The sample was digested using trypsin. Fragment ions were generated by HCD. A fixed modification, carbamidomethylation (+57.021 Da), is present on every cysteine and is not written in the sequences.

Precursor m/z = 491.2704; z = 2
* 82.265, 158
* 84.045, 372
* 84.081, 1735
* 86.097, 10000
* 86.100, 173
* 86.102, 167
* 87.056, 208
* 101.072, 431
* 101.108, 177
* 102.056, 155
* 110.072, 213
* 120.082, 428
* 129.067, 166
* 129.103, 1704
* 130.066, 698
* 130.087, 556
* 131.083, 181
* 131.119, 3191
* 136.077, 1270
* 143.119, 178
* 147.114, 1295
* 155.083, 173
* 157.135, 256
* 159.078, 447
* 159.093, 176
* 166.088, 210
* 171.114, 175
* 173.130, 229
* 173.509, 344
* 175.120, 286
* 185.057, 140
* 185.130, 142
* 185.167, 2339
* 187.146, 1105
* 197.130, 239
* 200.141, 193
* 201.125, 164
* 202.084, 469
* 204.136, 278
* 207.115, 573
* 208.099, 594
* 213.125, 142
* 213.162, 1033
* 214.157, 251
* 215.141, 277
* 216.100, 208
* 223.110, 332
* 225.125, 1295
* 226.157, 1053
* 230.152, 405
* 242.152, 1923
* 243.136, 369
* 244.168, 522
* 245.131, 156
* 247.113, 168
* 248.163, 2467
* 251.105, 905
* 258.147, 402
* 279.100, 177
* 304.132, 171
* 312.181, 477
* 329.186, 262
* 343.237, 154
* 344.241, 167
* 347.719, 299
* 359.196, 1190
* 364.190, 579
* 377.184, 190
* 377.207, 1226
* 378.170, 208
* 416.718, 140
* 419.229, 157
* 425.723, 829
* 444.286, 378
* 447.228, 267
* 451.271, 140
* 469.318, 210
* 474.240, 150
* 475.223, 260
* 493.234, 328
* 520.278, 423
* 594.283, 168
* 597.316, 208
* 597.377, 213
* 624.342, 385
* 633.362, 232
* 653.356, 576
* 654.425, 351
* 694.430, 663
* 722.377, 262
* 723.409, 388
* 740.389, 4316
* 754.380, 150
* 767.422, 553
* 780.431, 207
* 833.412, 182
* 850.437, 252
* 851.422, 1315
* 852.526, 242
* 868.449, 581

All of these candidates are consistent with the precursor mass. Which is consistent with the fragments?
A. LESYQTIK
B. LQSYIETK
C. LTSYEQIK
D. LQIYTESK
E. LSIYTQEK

Answer: B

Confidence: 99%
Matched peaks:
imm. E-H2O 84.045
imm. K-NH3 84.081
imm. L/I 86.097
imm. Q 101.072
imm. K 101.108
imm. E 102.056
y1-H2O 129.103
y1-NH3 130.087
imm. Y 136.077
y1 147.114
a2 214.157
internal-IE-CO 215.141
internal-QS 216.100
internal-SY-CO 223.110
b2-NH3 225.125
y2-H2O 230.152
b2 242.152
internal-IE 243.136
y2 248.163
internal-SY 251.105
b3 329.186
y3-H2O 359.196
internal-SYI 364.190
y3 377.207
y7-H2O²⁺ 425.723
b4-H2O 474.240
b4-NH3 475.223
internal-SYIE 493.234
y5 653.356
y6-H2O 722.377
y6 740.389
y7-H2O 850.437
y7-NH3 851.422
y7 868.449